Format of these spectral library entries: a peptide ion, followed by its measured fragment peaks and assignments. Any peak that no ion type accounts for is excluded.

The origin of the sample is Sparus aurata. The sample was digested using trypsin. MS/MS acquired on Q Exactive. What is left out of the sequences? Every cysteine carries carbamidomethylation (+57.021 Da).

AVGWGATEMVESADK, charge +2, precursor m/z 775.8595
ion at 129.1020, 231 <y1-18>
ion at 130.0855, 140 <y1-17>
ion at 143.1174, 631 <a2>
ion at 147.1123, 249 <y1>
ion at 159.0911, 676 <immonium W>
ion at 171.1121, 490 <b2>
ion at 216.1122, 413 <GW-28 internal>
ion at 228.1334, 183 <b3>
ion at 231.0966, 89 <TE internal>
ion at 244.1070, 365 <GW internal>
ion at 262.1385, 96 <y2>
ion at 301.1283, 180 <GWG internal>
ion at 420.2080, 290 <y4>
ion at 549.2501, 213 <y5>
ion at 648.3165, 195 <y6>
ion at 779.3587, 214 <y7>
ion at 908.3991, 201 <y8>
ion at 1009.4422, 418 <y9>
ion at 1080.4821, 235 <y10>
ion at 1119.4954, 119 <y11-18>
ion at 1137.5029, 999 <y11>
ion at 1380.6071, 271 <y13>
Posterior probability: 0.99